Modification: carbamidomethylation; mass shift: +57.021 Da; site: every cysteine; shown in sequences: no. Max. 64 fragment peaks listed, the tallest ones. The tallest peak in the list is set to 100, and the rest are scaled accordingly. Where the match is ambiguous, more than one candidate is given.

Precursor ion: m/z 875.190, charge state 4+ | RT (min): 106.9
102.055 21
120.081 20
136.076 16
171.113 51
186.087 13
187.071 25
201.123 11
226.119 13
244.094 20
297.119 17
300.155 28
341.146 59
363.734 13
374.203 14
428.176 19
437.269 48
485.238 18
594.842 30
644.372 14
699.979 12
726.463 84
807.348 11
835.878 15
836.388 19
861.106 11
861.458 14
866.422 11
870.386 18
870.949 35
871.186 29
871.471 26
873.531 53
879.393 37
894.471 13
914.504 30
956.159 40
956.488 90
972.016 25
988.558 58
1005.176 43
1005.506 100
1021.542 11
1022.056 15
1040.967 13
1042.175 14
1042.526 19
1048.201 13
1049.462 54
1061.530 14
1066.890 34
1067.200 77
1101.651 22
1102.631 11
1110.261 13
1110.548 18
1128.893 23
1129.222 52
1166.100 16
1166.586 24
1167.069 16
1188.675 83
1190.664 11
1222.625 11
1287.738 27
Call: LGEGQFGEVHLCEVDSPQDLVSLDFPLNVRK 99%
Mods: only the fixed ones
Bond coverage: 18 of 30
Protein match: Epithelial discoidin domain-containing receptor 1 (DDR1, Q08345)
Protein's organism: Homo sapiens
Precursor neutral mass: 3496.731 Da
Explained peaks:
102.055 21 E immonium
120.081 20 F immonium
136.076 16 unknown
171.113 51 b2
186.087 13 int(GQ)
187.071 25 int(GE)
201.123 11 int(SL)
226.119 13 int(PQ)
244.094 20 int(QD)
297.119 17 unknown
300.155 28 b3
341.146 59 int(PQD)
363.734 13 y6++
374.203 14 unknown
428.176 19 int(DSPQ)
437.269 48 y7++
485.238 18 b5
594.842 30 y10++
644.372 14 y11++
699.979 12 unknown
726.463 84 y6
807.348 11 unknown
835.878 15 b15++
836.388 19 unknown
861.106 11 y22+++
861.458 14 unknown
866.422 11 unknown
870.386 18 b16-H2O++
870.949 35 unknown
871.186 29 unknown
871.471 26 unknown
873.531 53 y7
879.393 37 b16++
894.471 13 unknown
914.504 30 y16++
956.159 40 y25+++
956.488 90 y25+++ iso1
972.016 25 y17++
988.558 58 y8
1005.176 43 y26+++
1005.506 100 y26+++ iso1
1021.542 11 y18++
1022.056 15 unknown
1040.967 13 unknown
1042.175 14 unknown
1042.526 19 unknown
1048.201 13 unknown
1049.462 54 b19++
1061.530 14 unknown
1066.890 34 unknown
1067.200 77 unknown
1101.651 22 y9
1102.631 11 unknown
1110.261 13 unknown
1110.548 18 unknown
1128.893 23 y30+++
1129.222 52 y30+++ iso1
1166.100 16 unknown
1166.586 24 parent+++
1167.069 16 unknown
1188.675 83 y10
1190.664 11 unknown
1222.625 11 y21++
1287.738 27 y11

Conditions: Organism: Homo sapiens. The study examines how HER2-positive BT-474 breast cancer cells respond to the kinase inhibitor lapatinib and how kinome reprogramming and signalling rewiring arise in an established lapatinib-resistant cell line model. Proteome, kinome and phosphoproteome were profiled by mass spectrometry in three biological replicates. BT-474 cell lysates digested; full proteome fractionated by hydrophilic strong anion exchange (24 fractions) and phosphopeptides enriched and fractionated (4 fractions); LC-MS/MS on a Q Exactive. Experimental condition: material: cultured breast cancer cells. The enzyme used for digestion was trypsin. Dissociation method: HCD.